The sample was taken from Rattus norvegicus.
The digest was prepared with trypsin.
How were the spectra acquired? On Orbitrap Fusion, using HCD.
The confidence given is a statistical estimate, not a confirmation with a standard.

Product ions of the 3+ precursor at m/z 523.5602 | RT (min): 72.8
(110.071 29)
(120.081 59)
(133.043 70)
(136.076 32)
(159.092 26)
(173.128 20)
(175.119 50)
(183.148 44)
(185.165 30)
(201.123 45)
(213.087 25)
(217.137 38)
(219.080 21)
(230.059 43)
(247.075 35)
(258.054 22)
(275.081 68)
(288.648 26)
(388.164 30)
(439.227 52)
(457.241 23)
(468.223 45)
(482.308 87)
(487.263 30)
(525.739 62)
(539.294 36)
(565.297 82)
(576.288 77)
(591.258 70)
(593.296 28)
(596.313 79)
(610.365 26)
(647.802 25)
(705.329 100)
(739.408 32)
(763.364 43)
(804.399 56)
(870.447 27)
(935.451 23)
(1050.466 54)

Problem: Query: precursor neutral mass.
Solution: 1567.659 Da. Working: subtract the proton mass 1.00728 from the m/z, then multiply by 3.

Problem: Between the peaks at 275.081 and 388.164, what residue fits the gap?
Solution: gap=113.083; residue=leucine or isoleucine (L/I); residue mass=113.084

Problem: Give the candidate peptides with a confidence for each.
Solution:
* C[+57.0215]NLMDMVEHYTR (99%)

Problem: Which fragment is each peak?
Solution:
175.119 → y1
439.227 → y3
576.288 → y4
288.648 → y4^2
705.329 → y5
804.399 → y6
935.451 → y7
468.223 → y7^2
1050.466 → y8
525.739 → y8^2
591.258 → y9^2
647.802 → y10^2
275.081 → b2
388.164 → b3
258.054 → b2-NH3
133.043 → a1
219.080 → int(MD-CO)
247.075 → int(MD)
110.071 → imm(H)
136.076 → imm(Y)

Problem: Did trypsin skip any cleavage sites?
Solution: None present.

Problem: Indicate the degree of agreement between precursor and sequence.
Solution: With a calculated m/z of 523.5600, the error comes to +0.4 ppm.

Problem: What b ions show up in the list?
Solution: b2 and b3.